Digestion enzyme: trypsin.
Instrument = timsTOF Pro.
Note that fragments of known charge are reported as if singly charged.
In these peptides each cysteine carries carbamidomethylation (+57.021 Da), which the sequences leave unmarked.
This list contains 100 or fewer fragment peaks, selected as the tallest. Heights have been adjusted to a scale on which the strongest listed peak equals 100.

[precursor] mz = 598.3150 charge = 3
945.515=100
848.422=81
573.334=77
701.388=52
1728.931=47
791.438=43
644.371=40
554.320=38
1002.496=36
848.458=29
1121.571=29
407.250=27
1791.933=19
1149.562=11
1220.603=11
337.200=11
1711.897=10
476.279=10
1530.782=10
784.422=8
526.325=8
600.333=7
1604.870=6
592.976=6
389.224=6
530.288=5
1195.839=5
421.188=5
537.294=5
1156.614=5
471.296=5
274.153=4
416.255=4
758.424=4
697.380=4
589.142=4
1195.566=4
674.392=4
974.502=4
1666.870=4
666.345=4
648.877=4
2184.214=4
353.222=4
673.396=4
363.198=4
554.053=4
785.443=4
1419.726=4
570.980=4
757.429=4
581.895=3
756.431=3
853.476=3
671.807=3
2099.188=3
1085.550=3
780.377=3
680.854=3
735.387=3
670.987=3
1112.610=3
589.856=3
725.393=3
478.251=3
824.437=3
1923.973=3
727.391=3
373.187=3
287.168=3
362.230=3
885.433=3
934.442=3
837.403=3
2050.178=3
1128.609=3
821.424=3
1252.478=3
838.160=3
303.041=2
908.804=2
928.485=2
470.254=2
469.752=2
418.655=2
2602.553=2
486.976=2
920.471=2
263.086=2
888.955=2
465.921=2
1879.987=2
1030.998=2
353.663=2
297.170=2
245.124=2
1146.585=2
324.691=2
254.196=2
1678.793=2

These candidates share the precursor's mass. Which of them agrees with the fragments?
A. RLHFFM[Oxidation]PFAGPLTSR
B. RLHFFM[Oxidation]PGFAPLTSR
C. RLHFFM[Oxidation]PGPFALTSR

Select B (RLHFFM[Oxidation]PGFAPLTSR). Matched b and y ions by option: 11 for A, 15 for B and 10 for C.

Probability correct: 99%
Assignments:
245.124  y2-NH3+
287.168  y5++
363.198  y3+
373.187  internal PGFA
407.250  b3+
476.279  y4+
526.325  a4+
537.294  b4-NH3+
554.320  b4+
573.334  y5+
644.371  y6+
673.396  a5+
701.388  b5+
784.422  b6-CH4SO+
791.438  y7+
848.422  b6+
848.458  y8+
928.485  y9-NH3+
945.515  y9+
974.502  a8+
1002.496  b8+
1121.571  a9+
1149.562  b9+
1220.603  b10+